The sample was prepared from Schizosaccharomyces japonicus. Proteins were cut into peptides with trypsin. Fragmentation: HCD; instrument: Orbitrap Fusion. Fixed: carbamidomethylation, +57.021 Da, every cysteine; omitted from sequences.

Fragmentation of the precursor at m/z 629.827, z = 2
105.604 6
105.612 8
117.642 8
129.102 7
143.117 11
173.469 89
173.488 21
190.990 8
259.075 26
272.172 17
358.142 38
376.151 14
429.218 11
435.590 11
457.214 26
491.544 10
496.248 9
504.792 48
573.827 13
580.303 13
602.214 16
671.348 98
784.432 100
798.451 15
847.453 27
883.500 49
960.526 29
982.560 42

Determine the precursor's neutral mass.
1257.639 Da, i.e. (m/z − 1.00728) × 2.

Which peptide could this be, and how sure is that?
EM[+15.9949]VVIGENVPR
Probability: 99%

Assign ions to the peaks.
- 259.08: b_2-H2O
- 272.17: y_2
- 358.14: b_3-H2O
- 376.15: b_3
- 457.21: b_4-H2O
- 671.35: y_6
- 784.43: y_7
- 883.50: y_8
- 982.56: y_9

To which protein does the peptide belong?
RNA helicase (dbp2, B6K0V4), residues 134 to 144.

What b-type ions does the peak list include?
b3.

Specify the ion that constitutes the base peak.
m/z 784.432, ion y_7, the last 7 residues (IGENVPR), charge 1+.

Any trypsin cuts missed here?
Zero.